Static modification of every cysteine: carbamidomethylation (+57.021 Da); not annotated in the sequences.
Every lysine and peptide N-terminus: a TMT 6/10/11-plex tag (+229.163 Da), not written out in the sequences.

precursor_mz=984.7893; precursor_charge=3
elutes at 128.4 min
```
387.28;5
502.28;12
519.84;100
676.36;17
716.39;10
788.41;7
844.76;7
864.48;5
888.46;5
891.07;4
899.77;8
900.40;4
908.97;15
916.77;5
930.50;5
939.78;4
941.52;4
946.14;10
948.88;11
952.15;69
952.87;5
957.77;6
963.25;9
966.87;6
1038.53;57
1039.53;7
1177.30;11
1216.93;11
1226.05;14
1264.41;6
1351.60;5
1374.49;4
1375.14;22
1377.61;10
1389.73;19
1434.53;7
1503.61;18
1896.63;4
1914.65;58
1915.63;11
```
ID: unassigned
Neutral mass: 2951.346 Da

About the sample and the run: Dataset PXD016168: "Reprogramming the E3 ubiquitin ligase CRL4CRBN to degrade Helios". The sample was sourced from Homo sapiens. Sample conditions: run type: fraction series; strain: Jurkat; material: cells; health: T-cell acute lymphoblastic leukemia cell line; time: 4 hours; tmt channels: vehicle (DMSO) x3, ALV1 1 µM, ALV2 1 µM; fraction: 2. Protease used: trypsin. The instrument was Orbitrap Fusion Lumos, and the fragmentation method was CID. Fragment m/z values are accurate only to about 0.5.